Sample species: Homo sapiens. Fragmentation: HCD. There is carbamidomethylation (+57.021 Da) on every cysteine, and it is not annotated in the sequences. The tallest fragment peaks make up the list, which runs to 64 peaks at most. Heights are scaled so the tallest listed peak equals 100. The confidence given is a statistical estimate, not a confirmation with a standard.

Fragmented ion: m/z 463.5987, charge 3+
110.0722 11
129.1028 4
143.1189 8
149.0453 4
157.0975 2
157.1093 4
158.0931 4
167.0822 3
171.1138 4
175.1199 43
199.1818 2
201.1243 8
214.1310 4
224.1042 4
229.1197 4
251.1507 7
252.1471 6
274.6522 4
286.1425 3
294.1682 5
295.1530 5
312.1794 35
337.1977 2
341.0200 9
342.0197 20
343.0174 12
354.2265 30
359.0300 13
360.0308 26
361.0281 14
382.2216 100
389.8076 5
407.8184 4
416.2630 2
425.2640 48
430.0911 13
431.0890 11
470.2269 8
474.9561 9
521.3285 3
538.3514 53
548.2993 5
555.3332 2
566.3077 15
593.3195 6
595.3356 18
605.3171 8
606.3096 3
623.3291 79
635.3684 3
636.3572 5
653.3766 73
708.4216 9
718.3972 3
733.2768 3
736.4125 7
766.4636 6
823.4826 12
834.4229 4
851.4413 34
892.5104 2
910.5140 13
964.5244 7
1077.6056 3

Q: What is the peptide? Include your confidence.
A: RGPAPSGLDLLHR
Reliability: confident, 99%

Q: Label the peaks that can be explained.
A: 175.1199 y1, 312.1794 y2, 425.2640 y3, 538.3514 y4, 653.3766 y5, 766.4636 y6, 823.4826 y7, 910.5140 y8, 214.1310 b2, 382.2216 b4, 566.3077 b6, 623.3291 b7, 736.4125 b8, 851.4413 b9, 964.5244 b10, 1077.6056 b11, 157.1093 y1-H2O, 158.0931 y1-NH3, 294.1682 y2-H2O, 295.1530 y2-NH3, 635.3684 y5-H2O, 892.5104 y8-H2O, 548.2993 b6-H2O, 274.6522 b6-H2O^2, 605.3171 b7-H2O, 718.3972 b8-H2O, 354.2265 a4, 595.3356 a7, 708.4216 a8, 143.1189 int. GL-CO, 171.1138 int. GL, 201.1243 int. LD-CO, 229.1197 int. LD, 251.1507 int. LH, 286.1425 int. GLD, 470.2269 int. PSGLD, 110.0722 H immonium

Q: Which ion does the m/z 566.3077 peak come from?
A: m/z 566.3077 is due to b6, that is, the first 6 residues (RGPAPS), charge 1+.

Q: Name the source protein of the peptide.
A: Zinc transporter ZIP5 (SLC39A5, Q6ZMH5), residues 130 to 142.

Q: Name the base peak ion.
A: That's b4 at m/z 382.2216, in other words the first 4 residues (RGPA), charge 1+.

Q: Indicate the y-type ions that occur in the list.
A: y1, y2, y3, y4, y5, y6, y7 and y8.